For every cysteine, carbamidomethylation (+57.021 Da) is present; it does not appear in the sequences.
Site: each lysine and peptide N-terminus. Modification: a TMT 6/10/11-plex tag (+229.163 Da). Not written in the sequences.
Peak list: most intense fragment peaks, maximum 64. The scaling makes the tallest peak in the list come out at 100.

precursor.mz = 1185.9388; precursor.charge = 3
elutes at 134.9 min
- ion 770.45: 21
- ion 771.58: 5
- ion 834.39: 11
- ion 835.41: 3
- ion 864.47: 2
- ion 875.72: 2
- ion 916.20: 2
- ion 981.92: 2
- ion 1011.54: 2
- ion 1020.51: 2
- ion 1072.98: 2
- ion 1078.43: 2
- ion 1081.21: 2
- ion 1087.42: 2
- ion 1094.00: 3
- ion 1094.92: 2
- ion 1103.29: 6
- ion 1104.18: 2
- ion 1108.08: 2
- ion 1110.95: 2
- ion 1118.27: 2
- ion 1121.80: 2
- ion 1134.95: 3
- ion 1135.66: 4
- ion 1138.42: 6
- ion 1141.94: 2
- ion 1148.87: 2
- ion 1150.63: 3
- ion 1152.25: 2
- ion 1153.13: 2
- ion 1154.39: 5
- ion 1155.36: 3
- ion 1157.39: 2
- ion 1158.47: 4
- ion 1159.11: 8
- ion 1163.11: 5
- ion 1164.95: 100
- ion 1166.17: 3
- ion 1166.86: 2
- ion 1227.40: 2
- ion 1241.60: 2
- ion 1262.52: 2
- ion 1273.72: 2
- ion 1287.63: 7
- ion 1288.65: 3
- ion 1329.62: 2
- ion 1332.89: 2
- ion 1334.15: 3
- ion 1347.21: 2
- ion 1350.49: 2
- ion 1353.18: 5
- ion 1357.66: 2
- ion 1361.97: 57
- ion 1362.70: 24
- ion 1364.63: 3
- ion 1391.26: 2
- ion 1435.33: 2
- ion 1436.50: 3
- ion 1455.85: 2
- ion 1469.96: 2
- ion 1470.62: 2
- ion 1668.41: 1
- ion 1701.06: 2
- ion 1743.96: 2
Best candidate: M[Oxidation]LQTDPTARPTINELLNDEFFTSGYIPAR
Confidence: strong, 90%
Modifications: oxidation on M1
Calculated mass: 3554.7918 Da
Cleavages seen: 4 of 28
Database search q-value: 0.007
Protein: Serine/threonine-protein kinase PLK1 (PLK1, P53350)
Location: 285-313
Species: Homo sapiens
Measured neutral mass: 3554.795 Da
Peak annotations:
- ion 770.45: 21 (unassigned)
- ion 771.58: 5 (unassigned)
- ion 834.39: 11 (b(5))
- ion 835.41: 3 (b(5) 13C)
- ion 864.47: 2 (unassigned)
- ion 875.72: 2 (unassigned)
- ion 916.20: 2 (unassigned)
- ion 981.92: 2 (unassigned)
- ion 1011.54: 2 (unassigned)
- ion 1020.51: 2 (unassigned)
- ion 1072.98: 2 (unassigned)
- ion 1078.43: 2 (unassigned)
- ion 1081.21: 2 (unassigned)
- ion 1087.42: 2 (unassigned)
- ion 1094.00: 3 (unassigned)
- ion 1094.92: 2 (unassigned)
- ion 1103.29: 6 (unassigned)
- ion 1104.18: 2 (unassigned)
- ion 1108.08: 2 (unassigned)
- ion 1110.95: 2 (unassigned)
- ion 1118.27: 2 (unassigned)
- ion 1121.80: 2 (unassigned)
- ion 1134.95: 3 (b(18)²⁺)
- ion 1135.66: 4 (unassigned)
- ion 1138.42: 6 (unassigned)
- ion 1141.94: 2 (unassigned)
- ion 1148.87: 2 (unassigned)
- ion 1150.63: 3 (unassigned)
- ion 1152.25: 2 (unassigned)
- ion 1153.13: 2 (unassigned)
- ion 1154.39: 5 (unassigned)
- ion 1155.36: 3 (unassigned)
- ion 1157.39: 2 (unassigned)
- ion 1158.47: 4 (y(10))
- ion 1159.11: 8 (unassigned)
- ion 1163.11: 5 (unassigned)
- ion 1164.95: 100 (unassigned)
- ion 1166.17: 3 (unassigned)
- ion 1166.86: 2 (unassigned)
- ion 1227.40: 2 (unassigned)
- ion 1241.60: 2 (unassigned)
- ion 1262.52: 2 (y(22)²⁺)
- ion 1273.72: 2 (unassigned)
- ion 1287.63: 7 (y(11))
- ion 1288.65: 3 (y(11) 13C)
- ion 1329.62: 2 (unassigned)
- ion 1332.89: 2 (unassigned)
- ion 1334.15: 3 (unassigned)
- ion 1347.21: 2 (unassigned)
- ion 1350.49: 2 (unassigned)
- ion 1353.18: 5 (unassigned)
- ion 1357.66: 2 (unassigned)
- ion 1361.97: 57 (y(24)²⁺)
- ion 1362.70: 24 (unassigned)
- ion 1364.63: 3 (unassigned)
- ion 1391.26: 2 (unassigned)
- ion 1435.33: 2 (unassigned)
- ion 1436.50: 3 (unassigned)
- ion 1455.85: 2 (unassigned)
- ion 1469.96: 2 (unassigned)
- ion 1470.62: 2 (unassigned)
- ion 1668.41: 1 (unassigned)
- ion 1701.06: 2 (unassigned)
- ion 1743.96: 2 (unassigned)

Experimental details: Taxon: Homo sapiens. Conditions of this sample: fraction: 17. Peptides were produced with trypsin as the protease. The spectra come from Orbitrap Fusion Lumos, and fragmentation was by CID. Fragment m/z values are accurate only to about 0.5.